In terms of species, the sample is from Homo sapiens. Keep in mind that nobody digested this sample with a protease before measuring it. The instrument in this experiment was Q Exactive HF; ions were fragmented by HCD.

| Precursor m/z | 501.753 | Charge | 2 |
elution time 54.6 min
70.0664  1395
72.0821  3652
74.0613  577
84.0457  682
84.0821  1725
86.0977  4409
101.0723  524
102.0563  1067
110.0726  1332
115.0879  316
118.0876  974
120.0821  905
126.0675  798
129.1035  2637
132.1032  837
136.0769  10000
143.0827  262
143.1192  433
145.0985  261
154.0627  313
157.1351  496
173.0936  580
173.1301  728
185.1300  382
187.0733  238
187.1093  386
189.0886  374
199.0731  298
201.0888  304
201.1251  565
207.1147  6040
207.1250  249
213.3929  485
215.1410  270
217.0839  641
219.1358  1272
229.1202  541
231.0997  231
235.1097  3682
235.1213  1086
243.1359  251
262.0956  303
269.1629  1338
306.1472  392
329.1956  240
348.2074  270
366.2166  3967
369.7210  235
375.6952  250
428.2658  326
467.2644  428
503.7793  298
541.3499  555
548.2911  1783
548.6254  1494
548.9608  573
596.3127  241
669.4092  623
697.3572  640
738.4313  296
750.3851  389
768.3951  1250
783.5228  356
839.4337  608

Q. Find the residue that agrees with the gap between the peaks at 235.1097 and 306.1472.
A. The distance between the peaks is 71.0375, which fits the residue mass of alanine (A), 71.0371.

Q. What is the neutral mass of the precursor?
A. 1001.491 Da, from (m/z − 1.00728) × 2.

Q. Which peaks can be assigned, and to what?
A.
132.1032	y1
269.1629	y2
366.2166	y3
467.2644	y4
596.3127	y5
697.3572	y6
768.3951	y7
839.4337	y8
235.1097	b2
306.1472	b3
348.2074	y3-H2O
750.3851	y7-H2O
375.6952	y7-H2O(2+)
207.1147	a2
115.0879	internal AA-CO
143.0827	internal AA
145.0985	internal AT-CO
173.0936	internal AT
207.1250	internal PH-CO
231.0997	internal TE
235.1213	internal PH
70.0664	Imm-P
74.0613	Imm-T
84.0457	Imm-E-H2O
86.0977	Imm-L/I
102.0563	Imm-E
110.0726	Imm-H
136.0769	Imm-Y

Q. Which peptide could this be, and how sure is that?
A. YAATETPHL
Estimated confidence: 0.99

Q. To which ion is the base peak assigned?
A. m/z 136.0769 = Imm-Y; the immonium ion of tyrosine.

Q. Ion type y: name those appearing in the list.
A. y1, y2, y3, y4, y5, y6, y7 and y8.